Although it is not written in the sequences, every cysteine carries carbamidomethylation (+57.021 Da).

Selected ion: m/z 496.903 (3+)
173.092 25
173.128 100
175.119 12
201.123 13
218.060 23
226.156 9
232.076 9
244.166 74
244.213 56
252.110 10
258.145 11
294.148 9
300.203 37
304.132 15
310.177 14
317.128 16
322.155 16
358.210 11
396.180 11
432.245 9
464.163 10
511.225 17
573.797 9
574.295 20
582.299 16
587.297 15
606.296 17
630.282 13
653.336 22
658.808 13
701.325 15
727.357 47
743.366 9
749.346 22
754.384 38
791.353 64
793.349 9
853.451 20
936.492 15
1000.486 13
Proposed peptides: {"TACGVM(ox)VTASHNPK": 0.99}
Mods: oxidation on M6
Chemical formula: C60H101N19O21S2
Calculated monoisotopic mass: 1487.6861 Da
Bond coverage: 8 of 13
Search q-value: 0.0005
Organism: Entamoeba histolytica
Residues whose order the peaks leave open: T1-A2, C3-V5, S10-H11, P13-K14
Fragment matches: 244.17 (y2), 358.21 (y3), 582.30 (y5), 653.34 (y6), 754.38 (y7), 853.45 (y8), 1000.49 (y9), 658.81 (y12++), 173.09 (b2), 226.16 (y2-H2O), 936.49 (y9-CH4SO), 304.13 (int GVM(ox)), 317.13 (int CGV), 464.16 (int CGVM(ox))

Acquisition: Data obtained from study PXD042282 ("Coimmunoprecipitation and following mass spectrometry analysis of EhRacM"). The sample was taken from Entamoeba histolytica HM-1:IMSS. Digestion protease: trypsin. Analysis was carried out on Orbitrap Fusion Lumos.